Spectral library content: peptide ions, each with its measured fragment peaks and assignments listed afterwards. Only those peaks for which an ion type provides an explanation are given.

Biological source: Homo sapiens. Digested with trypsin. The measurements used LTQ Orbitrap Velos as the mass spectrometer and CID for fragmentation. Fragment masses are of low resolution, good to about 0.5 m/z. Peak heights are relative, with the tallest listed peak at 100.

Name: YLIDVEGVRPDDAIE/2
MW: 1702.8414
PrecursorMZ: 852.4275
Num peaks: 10
505.4 28 b4
576.6 24 a5
659.6 61 y6
815.5 100 y7
843.5 48 prec-H2O^2
971.7 75 y9
972.7 34 y9+i
1045.7 80 b9
1100.7 42 y10
1427.9 20 y13
Conf.: secure, 99%